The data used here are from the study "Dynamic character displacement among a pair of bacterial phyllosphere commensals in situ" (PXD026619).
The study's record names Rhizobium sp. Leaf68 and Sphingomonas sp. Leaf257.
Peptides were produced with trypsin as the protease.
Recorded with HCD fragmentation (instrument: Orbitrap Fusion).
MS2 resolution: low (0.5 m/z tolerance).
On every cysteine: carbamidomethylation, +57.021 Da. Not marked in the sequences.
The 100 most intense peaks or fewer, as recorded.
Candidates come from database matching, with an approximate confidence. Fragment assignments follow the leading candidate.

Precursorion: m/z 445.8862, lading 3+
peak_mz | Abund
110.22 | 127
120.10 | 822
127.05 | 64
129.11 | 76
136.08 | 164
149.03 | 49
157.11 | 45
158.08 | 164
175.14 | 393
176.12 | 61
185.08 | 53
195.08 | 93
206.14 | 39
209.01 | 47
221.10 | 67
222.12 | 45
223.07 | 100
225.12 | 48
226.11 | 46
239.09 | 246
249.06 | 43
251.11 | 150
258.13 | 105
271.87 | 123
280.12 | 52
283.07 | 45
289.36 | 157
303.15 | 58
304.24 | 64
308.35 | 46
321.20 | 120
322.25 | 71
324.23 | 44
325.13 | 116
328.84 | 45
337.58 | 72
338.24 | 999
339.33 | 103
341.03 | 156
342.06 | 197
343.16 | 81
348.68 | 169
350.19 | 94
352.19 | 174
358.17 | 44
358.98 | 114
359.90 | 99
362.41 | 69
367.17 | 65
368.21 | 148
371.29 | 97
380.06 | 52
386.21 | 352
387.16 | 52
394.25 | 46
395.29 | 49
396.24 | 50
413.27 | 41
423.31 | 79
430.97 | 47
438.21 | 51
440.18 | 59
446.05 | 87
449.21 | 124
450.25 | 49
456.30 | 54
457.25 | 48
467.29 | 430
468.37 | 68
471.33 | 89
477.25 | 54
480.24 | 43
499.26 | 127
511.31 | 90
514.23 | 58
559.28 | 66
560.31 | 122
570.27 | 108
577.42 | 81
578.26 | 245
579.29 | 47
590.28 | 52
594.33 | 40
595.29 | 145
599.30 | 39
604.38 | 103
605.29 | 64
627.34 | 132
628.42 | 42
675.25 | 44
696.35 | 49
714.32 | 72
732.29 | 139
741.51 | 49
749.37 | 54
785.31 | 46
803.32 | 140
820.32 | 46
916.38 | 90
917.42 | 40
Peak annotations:
110.22 imm(H)
120.10 imm(F)
136.08 imm(Y)
157.11 y1-H2O+
158.08 y1-NH3+
175.14 y1+
221.10 a2+
249.06 b2+
321.20 y2-NH3+
338.24 y2+
358.17 a3+
368.21 b3-H2O+
371.29 b7++
386.21 b3+
387.16 b3+ isotope
449.21 y3-H2O+
467.29 y3+
468.37 y3+ isotope
471.33 a4+
499.26 b4+
570.27 b5+
578.26 y4-NH3+
579.29 y4-NH3+ isotope
595.29 y4+
627.34 b6+
628.42 b6+ isotope
741.51 b7+
Possible sequences:
1) FTHLAGNQEYR, probability 99%
Formula: C59H86N18O18 | Calculated monoisotopic mass: 1334.6367 Da | Error: +0.0 ppm | Intensity explained: 48% | Bond coverage: 9 of 10 | From protein: Alkyl hydroperoxide reductase AhpD (ahpD, A0ABU5LKQ0) | Order taken from the database: F1-T2